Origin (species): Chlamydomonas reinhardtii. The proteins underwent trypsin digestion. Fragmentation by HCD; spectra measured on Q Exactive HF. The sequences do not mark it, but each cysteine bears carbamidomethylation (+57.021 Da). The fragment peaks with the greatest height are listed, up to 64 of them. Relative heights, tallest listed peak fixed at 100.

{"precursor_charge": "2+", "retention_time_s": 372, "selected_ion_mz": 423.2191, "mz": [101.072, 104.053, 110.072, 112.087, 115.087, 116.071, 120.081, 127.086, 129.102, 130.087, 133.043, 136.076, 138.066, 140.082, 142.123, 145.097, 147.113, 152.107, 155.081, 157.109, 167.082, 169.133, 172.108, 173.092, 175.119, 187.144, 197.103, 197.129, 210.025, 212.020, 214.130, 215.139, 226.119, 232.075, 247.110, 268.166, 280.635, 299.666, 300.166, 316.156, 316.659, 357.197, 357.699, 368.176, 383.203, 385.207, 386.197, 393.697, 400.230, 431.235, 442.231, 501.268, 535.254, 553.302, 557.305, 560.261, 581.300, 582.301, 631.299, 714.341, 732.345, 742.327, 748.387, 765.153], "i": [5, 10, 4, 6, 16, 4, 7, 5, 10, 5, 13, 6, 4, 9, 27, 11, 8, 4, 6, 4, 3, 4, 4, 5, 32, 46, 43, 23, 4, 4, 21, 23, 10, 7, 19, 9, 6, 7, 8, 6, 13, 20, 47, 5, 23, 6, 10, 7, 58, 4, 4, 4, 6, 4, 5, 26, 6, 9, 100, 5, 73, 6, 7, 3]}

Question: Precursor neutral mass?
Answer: The neutral mass is 844.424 Da, from (m/z − 1.00728) × 2.

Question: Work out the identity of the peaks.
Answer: y1 +R (175.119), y3 +PQ (400.230), y4 +C (560.261), y4²⁺ (280.635), y5 +A (631.299), y5²⁺ (316.156), y6 +T (732.345), b2 +IT (215.139), y1-H2O (157.109), y3-NH3 (383.203), y6-H2O (714.341), b2-H2O (197.129), b3-H2O (268.166), a2 (187.144), TA-CO internal (145.097), TA-H2O internal (155.081), TA internal (173.092), PQ internal (226.119), AC internal (232.075), Imm-Q (101.072), Imm-R-NH3 (112.087), Imm-C(cam) (133.043)

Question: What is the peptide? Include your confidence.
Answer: ITACPQR
ID confidence: near certain, 98%
Next best: nothing close

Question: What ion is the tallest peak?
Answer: m/z 631.299 corresponds to y5, i.e. the last 5 residues (ACPQR), charge 1+.